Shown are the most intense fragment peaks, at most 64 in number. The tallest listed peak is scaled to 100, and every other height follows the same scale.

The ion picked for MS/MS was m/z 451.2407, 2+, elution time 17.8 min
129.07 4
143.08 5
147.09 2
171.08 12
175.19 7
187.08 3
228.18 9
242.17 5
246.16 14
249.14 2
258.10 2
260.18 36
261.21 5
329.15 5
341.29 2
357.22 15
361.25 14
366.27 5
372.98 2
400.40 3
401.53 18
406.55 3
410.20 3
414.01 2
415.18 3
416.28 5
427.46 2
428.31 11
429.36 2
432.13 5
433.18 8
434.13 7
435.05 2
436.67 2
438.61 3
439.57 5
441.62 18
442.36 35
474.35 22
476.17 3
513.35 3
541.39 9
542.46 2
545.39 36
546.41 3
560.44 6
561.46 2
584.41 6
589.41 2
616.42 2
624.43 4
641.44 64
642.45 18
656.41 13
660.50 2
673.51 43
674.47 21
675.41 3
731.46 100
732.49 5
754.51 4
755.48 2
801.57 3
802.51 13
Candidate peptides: {"VAGEALDAR": 0.99}
Modifications: none | Monoisotopic mass: 900.4665 Da | Share of listed intensity explained: 53% | Order not fixed by the main ion series: none
Fragment annotation:
- b2, 171.08
- y1, 175.19
- b3, 228.18
- y2, 246.16
- b4, 357.22
- y3, 361.25
- y7++, 366.27
- b5-H2O, 410.20
- b5, 428.31
- b5 isotope, 429.36
- p-H2O++, 442.36
- y4, 474.35
- a6, 513.35
- b6, 541.39
- b6 isotope, 542.46
- y5, 545.39
- y5 isotope, 546.41
- b7, 656.41
- y6, 674.47
- y6 isotope, 675.41
- y7, 731.46
- y7 isotope, 732.49
- y8, 802.51

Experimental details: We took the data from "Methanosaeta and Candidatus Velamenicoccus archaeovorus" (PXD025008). Experimental condition: run type: fraction series; organism: Methanosaeta and Candidatus Velamenicoccus archaeovorus (enrichment culture); material: cells; medium: methanogenic medium with limonene as carbon source; fraction: gel slice 10. The proteins underwent trypsin digestion. Spectra were acquired by CID fragmentation; the instrument was LTQ Orbitrap Velos. Low-resolution MS/MS; allow 0.5 m/z on fragment masses.